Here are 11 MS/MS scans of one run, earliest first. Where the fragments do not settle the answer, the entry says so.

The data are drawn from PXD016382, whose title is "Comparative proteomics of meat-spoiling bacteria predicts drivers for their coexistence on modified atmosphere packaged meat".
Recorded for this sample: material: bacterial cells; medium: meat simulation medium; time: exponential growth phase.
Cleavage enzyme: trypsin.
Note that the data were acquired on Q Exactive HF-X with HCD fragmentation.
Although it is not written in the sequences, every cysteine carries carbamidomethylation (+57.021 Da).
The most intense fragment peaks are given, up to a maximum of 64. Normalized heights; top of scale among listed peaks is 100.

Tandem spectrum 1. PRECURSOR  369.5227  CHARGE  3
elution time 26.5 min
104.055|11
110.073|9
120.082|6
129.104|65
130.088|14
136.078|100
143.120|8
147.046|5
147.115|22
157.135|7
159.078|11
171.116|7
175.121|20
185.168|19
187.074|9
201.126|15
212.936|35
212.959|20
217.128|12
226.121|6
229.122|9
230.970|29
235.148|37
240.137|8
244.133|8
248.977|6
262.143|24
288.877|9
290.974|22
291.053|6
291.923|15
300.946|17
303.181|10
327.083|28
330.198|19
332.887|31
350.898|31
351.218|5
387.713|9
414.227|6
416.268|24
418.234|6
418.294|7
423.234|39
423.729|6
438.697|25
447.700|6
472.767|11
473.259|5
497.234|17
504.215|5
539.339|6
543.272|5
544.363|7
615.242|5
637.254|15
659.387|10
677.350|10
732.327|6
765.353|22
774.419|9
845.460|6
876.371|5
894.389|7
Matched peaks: y1 (147.115); y2 (262.143); y5 (637.254); y6 (765.353); y7 (894.389); y7^2 (447.700); y8^2 (497.234); y1-18 (129.104); y1-17 (130.088); y2-18 (244.133); y4-18 (504.215); y7-18^2 (438.697); a2 (185.168); imm(Y) (136.078)
Proposed sequence: LVEKDYD(-h2o)DK, 55%; alternatively LVEKDYDD(-h2o)K, 20%; alternatively LVEKD(-h2o)YDDK, 15%
Positional isomers that this scan does not fully resolve.
Protein's organism: Carnobacterium maltaromaticum
Neutral mass: 1105.546 Da

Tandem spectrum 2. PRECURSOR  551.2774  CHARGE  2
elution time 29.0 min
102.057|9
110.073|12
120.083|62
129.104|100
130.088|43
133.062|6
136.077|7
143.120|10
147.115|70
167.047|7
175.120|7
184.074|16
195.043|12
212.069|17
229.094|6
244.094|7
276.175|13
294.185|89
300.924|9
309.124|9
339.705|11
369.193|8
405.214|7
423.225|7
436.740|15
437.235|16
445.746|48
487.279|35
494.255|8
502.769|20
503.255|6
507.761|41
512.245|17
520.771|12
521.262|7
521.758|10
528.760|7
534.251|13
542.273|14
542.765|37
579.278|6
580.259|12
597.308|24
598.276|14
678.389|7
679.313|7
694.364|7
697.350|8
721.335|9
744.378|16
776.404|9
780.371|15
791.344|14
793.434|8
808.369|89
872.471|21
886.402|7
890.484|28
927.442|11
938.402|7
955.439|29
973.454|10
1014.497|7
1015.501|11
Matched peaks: y1 (147.115); y2 (294.185); y3 (423.225); y5^2 (339.705); y6 (793.434); y7 (890.484); y7^2 (445.746); y8^2 (502.769); b2 (212.069); b3 (309.124); b5 (580.259); b7 (808.369); b8 (955.439); y1-18 (129.104); y1-17 (130.088); y2-18 (276.175); y6-17 (776.404); y7-18 (872.471); y7-18^2 (436.740); y7-17^2 (437.235); y8-17^2 (494.255); b2-17 (195.043); b7-17 (791.344); a2 (184.074); a7 (780.371); a8 (927.442); prec-18^2 (542.273); prec-17^2 (542.765); int(PDR) (369.193); int(PDRVE) (597.308); int(PDRVEF) (744.378); imm(E) (102.057); imm(F) (120.083)
Proposed sequence: N(-nh3)NPDRVEFK, 40%; alternatively NN(-nh3)PDRVEFK, 35%
Positional isomers that this scan does not fully resolve.
Neutral mass: 1100.540 Da

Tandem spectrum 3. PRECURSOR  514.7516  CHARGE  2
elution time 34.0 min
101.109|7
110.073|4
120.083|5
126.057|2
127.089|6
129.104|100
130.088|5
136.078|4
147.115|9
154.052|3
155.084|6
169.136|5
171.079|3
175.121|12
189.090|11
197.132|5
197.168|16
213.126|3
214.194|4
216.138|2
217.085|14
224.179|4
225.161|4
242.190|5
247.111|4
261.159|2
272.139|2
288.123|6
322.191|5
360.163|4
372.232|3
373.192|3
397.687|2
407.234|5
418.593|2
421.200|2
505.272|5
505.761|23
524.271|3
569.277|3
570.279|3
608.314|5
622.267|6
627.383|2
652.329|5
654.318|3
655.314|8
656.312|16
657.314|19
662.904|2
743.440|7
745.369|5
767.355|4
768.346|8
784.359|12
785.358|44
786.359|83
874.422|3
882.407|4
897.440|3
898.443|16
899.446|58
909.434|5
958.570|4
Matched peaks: y1 (147.115); y3 (407.234); y5 (608.314); y6 (745.369); y6^2 (373.192); y7 (874.422); b2 (155.084); b6 (622.267); b7^2 (360.163); y1-18 (129.104); y1-17 (130.088); a2 (127.089); imm(K) (101.109); imm(H) (110.073); imm(Y) (136.078)
Proposed sequence: GPEHSNPYK, 85%
Matched intensity: 27%
Bond coverage: 6 of 8
Protein's organism: Carnobacterium maltaromaticum
Neutral mass: 1027.489 Da

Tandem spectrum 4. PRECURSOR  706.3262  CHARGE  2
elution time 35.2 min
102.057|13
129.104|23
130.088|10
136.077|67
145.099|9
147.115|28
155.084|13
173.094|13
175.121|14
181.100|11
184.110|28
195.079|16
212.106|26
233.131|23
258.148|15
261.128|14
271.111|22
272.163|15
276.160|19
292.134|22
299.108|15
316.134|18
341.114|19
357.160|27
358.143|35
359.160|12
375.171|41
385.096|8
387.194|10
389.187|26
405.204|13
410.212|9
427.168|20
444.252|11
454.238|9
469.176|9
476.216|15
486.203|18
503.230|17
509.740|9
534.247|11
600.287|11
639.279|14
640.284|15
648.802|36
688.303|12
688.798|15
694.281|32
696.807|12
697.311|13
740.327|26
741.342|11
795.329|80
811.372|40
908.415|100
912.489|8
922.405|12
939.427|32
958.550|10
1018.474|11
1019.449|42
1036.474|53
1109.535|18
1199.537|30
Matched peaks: y1 (147.115); y2 (276.160); y3 (405.204); y4 (534.247); y5 (694.281); y6 (795.329); y7 (908.415); y8 (1036.474); y9 (1199.537); y10^2 (648.802); b2 (212.106); b3 (375.171); b4 (503.230); y1-18 (129.104); y1-17 (130.088); y2-18 (258.148); y3-18 (387.194); y8-17 (1019.449); y8-18^2 (509.740); y10-17^2 (640.284); b2-17 (195.079); b3-18 (357.160); b3-17 (358.143); b4-17 (486.203); a2 (184.110); prec-17^2 (697.311); int(PY-28) (233.131); int(PY) (261.128); int(YQ) (292.134); int(PYQ) (389.187); imm(E) (102.057); imm(Y) (136.077)
Proposed sequence: NPYQLTCEEEK picked at isotope +1, 99%
Matched intensity: 66%
Bond coverage: 10 of 10
Protein's organism: Carnobacterium maltaromaticum
Neutral mass: 1410.638 Da (M+1 peak)

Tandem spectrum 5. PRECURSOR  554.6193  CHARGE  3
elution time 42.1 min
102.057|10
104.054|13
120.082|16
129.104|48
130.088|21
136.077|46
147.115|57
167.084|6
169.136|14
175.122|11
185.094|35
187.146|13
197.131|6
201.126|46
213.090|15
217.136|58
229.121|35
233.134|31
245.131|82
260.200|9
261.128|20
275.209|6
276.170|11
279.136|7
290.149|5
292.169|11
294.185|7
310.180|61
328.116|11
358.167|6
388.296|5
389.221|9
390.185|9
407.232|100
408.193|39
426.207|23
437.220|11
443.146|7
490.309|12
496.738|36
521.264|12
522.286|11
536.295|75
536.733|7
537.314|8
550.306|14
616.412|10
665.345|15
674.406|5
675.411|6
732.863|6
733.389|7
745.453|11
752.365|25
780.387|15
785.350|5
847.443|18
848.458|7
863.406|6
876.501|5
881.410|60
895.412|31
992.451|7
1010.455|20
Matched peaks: y1 (147.115); y2 (275.209); y3 (388.296); y5 (616.412); y6 (745.453); y7 (876.501); y13^2 (732.863); y14^3 (521.264); b2 (197.131); b4 (426.207); b8 (785.350); y1-18 (129.104); y1-17 (130.088); y9-18^2 (522.286); b4-18 (408.193); a2 (169.136); imm(E) (102.057); imm(M) (104.054)
Proposed sequence: VPNDSSANMEDILKK picked at isotope +1, 99%
Matched intensity: 22%
Bond coverage: 9 of 14
Protein's organism: Carnobacterium maltaromaticum
Neutral mass: 1660.836 Da (M+1 peak)

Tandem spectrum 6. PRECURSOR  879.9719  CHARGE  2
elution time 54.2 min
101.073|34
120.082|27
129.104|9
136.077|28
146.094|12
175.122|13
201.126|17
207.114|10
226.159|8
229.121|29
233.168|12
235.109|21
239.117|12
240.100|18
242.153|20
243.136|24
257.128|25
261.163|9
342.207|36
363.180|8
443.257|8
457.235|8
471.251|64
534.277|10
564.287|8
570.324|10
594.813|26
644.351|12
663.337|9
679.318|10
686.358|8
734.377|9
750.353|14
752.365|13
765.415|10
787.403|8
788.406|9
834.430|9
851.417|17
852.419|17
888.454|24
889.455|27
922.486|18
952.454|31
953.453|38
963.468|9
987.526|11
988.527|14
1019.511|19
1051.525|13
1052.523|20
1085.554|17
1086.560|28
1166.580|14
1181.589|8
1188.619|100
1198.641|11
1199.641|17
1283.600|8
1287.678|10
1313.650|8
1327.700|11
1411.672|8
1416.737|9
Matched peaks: y1 (175.122); y3 (363.180); y8 (834.430); y9 (963.468); y11 (1188.619); y11^2 (594.813); y12 (1287.678); y12^2 (644.351); y13 (1416.737); y14^2 (765.415); b2 (229.121); b3 (342.207); b4 (471.251); b5 (570.324); a2 (201.126); a4 (443.257)
Proposed sequence: DIIEVPKEIEAASGMR picked at isotope +1, 99%
Matched intensity: 33%
Bond coverage: 8 of 15
Protein's organism: Carnobacterium maltaromaticum
Neutral mass: 1757.929 Da (M+1 peak)

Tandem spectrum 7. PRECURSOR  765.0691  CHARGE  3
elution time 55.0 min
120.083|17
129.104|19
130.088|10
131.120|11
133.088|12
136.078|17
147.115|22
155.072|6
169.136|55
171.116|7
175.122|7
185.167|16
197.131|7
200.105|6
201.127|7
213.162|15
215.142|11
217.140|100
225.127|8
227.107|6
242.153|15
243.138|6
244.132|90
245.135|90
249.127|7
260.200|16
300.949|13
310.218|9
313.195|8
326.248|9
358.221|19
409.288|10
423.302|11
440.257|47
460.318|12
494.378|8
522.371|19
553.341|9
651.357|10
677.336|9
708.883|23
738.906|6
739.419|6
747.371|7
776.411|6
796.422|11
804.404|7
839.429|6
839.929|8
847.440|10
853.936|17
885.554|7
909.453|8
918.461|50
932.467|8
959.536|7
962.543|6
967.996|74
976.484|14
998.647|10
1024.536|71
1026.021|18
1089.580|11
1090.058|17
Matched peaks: y1 (147.115); y2 (260.200); y4 (460.318); y13^2 (738.906); y14^2 (796.422); y15^2 (853.936); y16^2 (918.461); y17^2 (967.996); y18^2 (1024.536); y19^2 (1090.058); b2 (245.135); b3 (358.221); y1-18 (129.104); y1-17 (130.088); y16-18^2 (909.453); a2 (217.140); int(IV-28) (185.167); int(TI-18) (197.131); int(SL) (201.127); int(IV) (213.162); int(TI) (215.142)
Proposed sequence: IMIVEDDETIRESVSDSLLK picked at isotope +1, 99%
Matched intensity: 51%
Bond coverage: 10 of 19
Protein's organism: Carnobacterium maltaromaticum
Neutral mass: 2292.185 Da (M+1 peak)

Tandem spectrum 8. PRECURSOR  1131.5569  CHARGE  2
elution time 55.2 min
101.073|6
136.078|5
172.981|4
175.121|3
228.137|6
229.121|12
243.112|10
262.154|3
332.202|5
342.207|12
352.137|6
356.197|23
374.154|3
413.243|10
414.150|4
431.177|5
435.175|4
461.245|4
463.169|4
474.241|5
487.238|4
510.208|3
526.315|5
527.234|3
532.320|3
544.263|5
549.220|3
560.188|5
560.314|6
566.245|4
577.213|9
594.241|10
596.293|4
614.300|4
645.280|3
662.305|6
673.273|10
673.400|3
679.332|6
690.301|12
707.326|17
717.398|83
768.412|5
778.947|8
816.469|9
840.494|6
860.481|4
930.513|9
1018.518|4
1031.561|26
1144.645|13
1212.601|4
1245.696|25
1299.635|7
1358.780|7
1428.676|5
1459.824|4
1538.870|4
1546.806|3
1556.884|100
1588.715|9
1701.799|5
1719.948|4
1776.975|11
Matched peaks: y6 (768.412); y10 (1212.601); y11 (1299.635); y12 (1428.676); y13 (1588.715); y14 (1701.799); b2 (229.121); b3 (342.207); b4 (413.243); b5 (560.314); b6 (673.400); a5 (532.320); imm(Q) (101.073)
Proposed sequence: VELAFLCESSDELNQLHEK picked at isotope +1, 90%
Matched intensity: 14%
Bond coverage: 9 of 18
Protein's organism: Carnobacterium maltaromaticum
Neutral mass: 2261.099 Da (M+1 peak)

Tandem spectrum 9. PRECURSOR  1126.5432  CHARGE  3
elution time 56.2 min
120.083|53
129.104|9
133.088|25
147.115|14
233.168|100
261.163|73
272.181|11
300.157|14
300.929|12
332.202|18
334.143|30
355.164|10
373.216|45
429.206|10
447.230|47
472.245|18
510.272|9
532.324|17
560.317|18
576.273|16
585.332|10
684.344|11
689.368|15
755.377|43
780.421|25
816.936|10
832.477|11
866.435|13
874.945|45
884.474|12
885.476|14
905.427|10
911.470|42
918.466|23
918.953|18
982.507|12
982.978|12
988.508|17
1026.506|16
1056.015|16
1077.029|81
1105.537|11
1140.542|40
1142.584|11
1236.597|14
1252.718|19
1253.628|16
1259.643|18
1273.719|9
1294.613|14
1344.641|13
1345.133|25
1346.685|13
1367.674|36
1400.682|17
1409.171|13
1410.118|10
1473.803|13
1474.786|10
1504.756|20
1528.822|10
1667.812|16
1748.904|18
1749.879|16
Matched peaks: y1 (147.115); y3 (373.216); y4 (510.272); y7 (755.377); y9 (911.470); y10 (1026.506); y11 (1140.542); y12 (1253.628); y13 (1367.674); y13^2 (684.344); y17 (1748.904); y17^2 (874.945); y18^2 (918.466); y21^2 (1056.015); y22^2 (1105.537); y24^2 (1236.597); y26^2 (1344.641); y27^2 (1409.171); b2 (261.163); b3 (332.202); b4 (447.230); b5 (560.317); b6 (689.368); b8 (905.427); y1-18 (129.104); y17-17^2 (866.435); a2 (233.168); a5 (532.324); int(ADL) (300.157); int(FAD) (334.143); int(ADLE) (429.206); imm(F) (120.083); y26^2 isotope (1345.133)
Proposed sequence: LFADLETDFDVM(ox)GASPNGININDGVGSTHPEK picked at isotope +1, 99%
Matched intensity: 63%
Bond coverage: 19 of 31
Protein's organism: Carnobacterium maltaromaticum
Neutral mass: 3376.608 Da (M+1 peak)

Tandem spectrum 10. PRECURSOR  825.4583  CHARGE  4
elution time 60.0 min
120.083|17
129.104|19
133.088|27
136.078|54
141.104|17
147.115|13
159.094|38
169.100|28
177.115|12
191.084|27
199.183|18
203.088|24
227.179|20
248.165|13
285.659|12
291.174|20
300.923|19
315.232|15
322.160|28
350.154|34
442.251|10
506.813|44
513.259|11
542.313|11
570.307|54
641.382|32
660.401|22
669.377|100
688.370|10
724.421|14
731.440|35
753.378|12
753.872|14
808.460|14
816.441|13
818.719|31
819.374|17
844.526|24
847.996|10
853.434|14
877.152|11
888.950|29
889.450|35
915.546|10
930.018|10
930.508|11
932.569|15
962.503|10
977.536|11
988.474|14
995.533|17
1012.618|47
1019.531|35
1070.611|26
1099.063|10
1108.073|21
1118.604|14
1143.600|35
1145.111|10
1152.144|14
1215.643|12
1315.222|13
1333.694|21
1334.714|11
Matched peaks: y1 (147.115); y2 (248.165); y6 (660.401); y7 (731.440); y8 (844.526); y10 (1012.618); y10^2 (506.813); y20^2 (1070.611); y21^2 (1152.144); y25^2 (1315.222); y25^3 (877.152); b4 (442.251); b5 (570.307); b5^2 (285.659); b6 (669.377); b10 (995.533); b12 (1215.643); b20^2 (1108.073); b21^2 (1143.600); y1-18 (129.104); b10-18 (977.536); b20-18^2 (1099.063); a5 (542.313); a6 (641.382); int(PA-28) (141.104); int(PA) (169.100); int(IL-28) (199.183); int(IL) (227.179); imm(Y) (136.078); imm(W) (159.094)
Proposed sequence: RGEVQVPAGTYGWTLQVDKEAPALAADILTK picked at isotope +1, 90%
Matched intensity: 56%
Bond coverage: 13 of 30
Protein's organism: Carnobacterium maltaromaticum
Neutral mass: 3297.804 Da (M+1 peak)

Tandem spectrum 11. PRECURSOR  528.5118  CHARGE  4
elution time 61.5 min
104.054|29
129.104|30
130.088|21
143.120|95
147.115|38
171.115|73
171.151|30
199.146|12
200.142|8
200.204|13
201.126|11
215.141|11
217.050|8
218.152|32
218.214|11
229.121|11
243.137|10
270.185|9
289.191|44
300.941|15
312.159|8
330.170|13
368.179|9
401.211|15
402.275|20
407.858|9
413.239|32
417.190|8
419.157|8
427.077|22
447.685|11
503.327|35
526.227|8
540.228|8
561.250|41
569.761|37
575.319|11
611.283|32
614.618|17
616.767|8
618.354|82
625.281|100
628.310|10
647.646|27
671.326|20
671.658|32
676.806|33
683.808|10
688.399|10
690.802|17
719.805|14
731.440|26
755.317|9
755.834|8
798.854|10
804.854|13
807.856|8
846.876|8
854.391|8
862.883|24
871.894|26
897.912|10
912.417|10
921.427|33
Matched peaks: y1 (147.115); y2 (218.152); y3 (289.191); y4 (402.275); y5 (503.327); y6 (618.354); y7 (731.440); y15^2 (871.894); y16^2 (921.427); b2 (171.115); b3 (270.185); y1-18 (129.104); y1-17 (130.088); y2-18 (200.142); y2-17 (201.126); y14-17^2 (798.854); y15-18^2 (862.883); y16-18^2 (912.417); a2 (143.120); int(VV-28) (171.151); int(VV) (199.146); int(TL) (215.141); int(VE) (229.121); int(IDT-18) (312.159); int(IDT) (330.170); int(DTLA) (401.211); imm(M) (104.054)
Proposed sequence: VAVVEENDVQQMIDTLAAK with a calcium ion in place of two protons (+37.947 Da) (unlocalised), 90%
Protein's organism: Carnobacterium maltaromaticum
Neutral mass: 2110.018 Da